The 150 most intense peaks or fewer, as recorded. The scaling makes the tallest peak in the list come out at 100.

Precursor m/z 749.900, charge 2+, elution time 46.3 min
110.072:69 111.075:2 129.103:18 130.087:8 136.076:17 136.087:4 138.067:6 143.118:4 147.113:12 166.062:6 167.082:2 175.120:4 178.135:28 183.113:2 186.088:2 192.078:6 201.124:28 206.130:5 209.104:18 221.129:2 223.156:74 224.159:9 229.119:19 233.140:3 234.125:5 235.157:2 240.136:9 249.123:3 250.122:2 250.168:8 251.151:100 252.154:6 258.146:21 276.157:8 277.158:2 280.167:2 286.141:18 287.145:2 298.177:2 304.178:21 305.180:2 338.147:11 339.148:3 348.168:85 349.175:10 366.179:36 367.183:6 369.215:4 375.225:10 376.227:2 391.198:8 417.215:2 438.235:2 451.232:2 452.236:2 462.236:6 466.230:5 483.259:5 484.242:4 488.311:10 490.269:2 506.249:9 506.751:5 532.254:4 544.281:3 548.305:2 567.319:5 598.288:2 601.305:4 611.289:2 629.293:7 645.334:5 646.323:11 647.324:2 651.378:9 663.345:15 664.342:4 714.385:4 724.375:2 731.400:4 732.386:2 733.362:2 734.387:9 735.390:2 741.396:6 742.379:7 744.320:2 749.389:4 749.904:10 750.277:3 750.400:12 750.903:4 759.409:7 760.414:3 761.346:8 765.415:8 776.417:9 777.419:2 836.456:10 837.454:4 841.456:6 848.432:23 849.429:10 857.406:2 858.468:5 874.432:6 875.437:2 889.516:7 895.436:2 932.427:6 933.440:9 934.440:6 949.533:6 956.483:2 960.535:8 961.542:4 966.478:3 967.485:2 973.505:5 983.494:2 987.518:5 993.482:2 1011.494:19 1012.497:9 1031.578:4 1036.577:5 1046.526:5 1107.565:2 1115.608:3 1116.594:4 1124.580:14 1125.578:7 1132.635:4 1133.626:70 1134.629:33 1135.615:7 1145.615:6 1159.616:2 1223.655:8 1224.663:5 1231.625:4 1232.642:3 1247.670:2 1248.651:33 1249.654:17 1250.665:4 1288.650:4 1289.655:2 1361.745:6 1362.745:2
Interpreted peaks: 147.11 is y(1)+, 276.16 is y(2)+, 375.23 is y(3)+, 488.31 is y(4)+, 651.38 is y(5)+, 765.42 is y(6)+, 836.46 is y(7)+, 949.53 is y(8)+, 1036.58 is y(9)+, 1133.63 is y(10)+, 567.32 is y(10)++, 1248.65 is y(11)+, 1361.75 is y(12)+, 251.15 is b(2)+, 366.18 is b(3)+, 663.35 is b(6)+, 734.39 is b(7)+, 848.43 is b(8)+, 1011.49 is b(9)+, 506.25 is b(9)++, 1124.58 is b(10)+, 1223.66 is b(11)+, 129.10 is y(1)-H2O+, 130.09 is y(1)-NH3+, 258.15 is y(2)-H2O+, 1115.61 is y(10)-H2O+, 1116.59 is y(10)-NH3+, 1231.63 is y(11)-NH3+, 233.14 is b(2)-H2O+, 348.17 is b(3)-H2O+, 532.25 is b(5)-H2O+, 645.33 is b(6)-H2O+, 993.48 is b(9)-H2O+, 1107.57 is b(10)-NH3+, 223.16 is a(2)+, 983.49 is a(9)+, 741.40 is precursor-NH3++, 749.90 is precursor++, 183.11 is SL-H2O internal, 186.09 is AN internal, 201.12 is SL internal, 229.12 is LD internal, 277.16 is YL internal, 280.17 is PSL-H2O internal, 298.18 is PSL internal, 369.22 is PSLA internal, 376.23 is YLV internal, 391.20 is NYL internal, 462.24 is LANY internal, 483.26 is PSLAN internal, 490.27 is NYLV internal, 646.32 is PSLANY internal, 110.07 is immonium H, 136.08 is immonium Y, 111.08 is immonium H M+1, 224.16 is a(2)+ M+1, 252.15 is b(2)+ M+1, 367.18 is b(3)+ M+1, 506.75 is b(9)++ M+1, 647.32 is PSLANY internal M+1, 735.39 is b(7)+ M+1, 750.40 is precursor++ M+1, 750.90 is precursor++ M+2, 837.45 is y(7)+ M+1, 849.43 is b(8)+ M+1, 1012.50 is b(9)+ M+1, 1125.58 is b(10)+ M+1, 1134.63 is y(10)+ M+1, 1224.66 is b(11)+ M+1, 1249.65 is y(11)+ M+1, 1250.67 is y(11)+ M+2, 1362.75 is y(12)+ M+1
Match: HLDPSLANYLVQ[Deamidated]K, 0.99
Mods: deamidation on Q12
Formula: C68H107N17O21
Observed mass: 1497.785 Da
Order not fixed by the main ion series: none

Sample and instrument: Sample: Homo sapiens. The proteins underwent trypsin digestion. Fragmentation was done with HCD.